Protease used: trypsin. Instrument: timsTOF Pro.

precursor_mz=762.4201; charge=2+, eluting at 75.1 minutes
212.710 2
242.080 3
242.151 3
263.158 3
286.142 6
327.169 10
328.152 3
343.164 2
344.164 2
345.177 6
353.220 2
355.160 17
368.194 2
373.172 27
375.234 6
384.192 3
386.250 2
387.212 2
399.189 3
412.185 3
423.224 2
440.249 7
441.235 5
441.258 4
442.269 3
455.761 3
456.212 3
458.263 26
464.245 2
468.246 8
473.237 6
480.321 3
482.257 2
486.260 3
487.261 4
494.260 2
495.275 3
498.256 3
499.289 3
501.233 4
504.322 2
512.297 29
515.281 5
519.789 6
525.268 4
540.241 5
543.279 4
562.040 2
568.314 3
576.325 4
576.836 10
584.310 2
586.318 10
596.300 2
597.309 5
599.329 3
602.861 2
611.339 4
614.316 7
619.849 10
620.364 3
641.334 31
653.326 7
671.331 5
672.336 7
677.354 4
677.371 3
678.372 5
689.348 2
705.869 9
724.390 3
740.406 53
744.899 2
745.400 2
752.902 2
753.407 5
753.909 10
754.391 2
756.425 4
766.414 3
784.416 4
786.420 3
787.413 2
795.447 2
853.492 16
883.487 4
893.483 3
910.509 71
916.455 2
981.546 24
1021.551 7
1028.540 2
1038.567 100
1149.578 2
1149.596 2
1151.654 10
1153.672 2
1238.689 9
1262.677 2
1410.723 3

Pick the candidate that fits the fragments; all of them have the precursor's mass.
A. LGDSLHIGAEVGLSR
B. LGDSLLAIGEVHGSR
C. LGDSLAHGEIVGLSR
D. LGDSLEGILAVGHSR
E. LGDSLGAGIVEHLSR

Option E. Matched b and y ions stand at 15 for A, 14 for B, 15 for C, 13 for D and 27 for E.

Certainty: 0.99
Explained peaks:
m/z 242.151: int(LGA)
m/z 286.142: b3
m/z 345.177: a4
m/z 355.160: b4-H2O
m/z 373.172: b4
m/z 375.234: y3
m/z 455.761: y8++
m/z 458.263: a5
m/z 468.246: b5-H2O
m/z 486.260: b5
m/z 495.275: y4-NH3
m/z 512.297: y4
m/z 515.281: a6
m/z 519.789: y10++
m/z 525.268: b6-H2O
m/z 543.279: b6
m/z 576.325: y11++
m/z 586.318: a7
m/z 596.300: b7-H2O
m/z 611.339: y12-NH3++
m/z 614.316: b7
m/z 619.849: y12++
m/z 641.334: y5
m/z 653.326: b8-H2O
m/z 671.331: b8
m/z 677.354: y13++
m/z 705.869: y14++
m/z 740.406: y6
m/z 753.407: precursor-H2O++
m/z 753.909: precursor-NH3++
m/z 756.425: a9
m/z 766.414: b9-H2O
m/z 784.416: b9
m/z 853.492: y7
m/z 883.487: b10
m/z 893.483: y8-NH3
m/z 910.509: y8
m/z 981.546: y9
m/z 1021.551: y10-NH3
m/z 1038.567: y10
m/z 1149.596: b12
m/z 1151.654: y11
m/z 1238.689: y12
m/z 1262.677: b13
m/z 1410.723: y14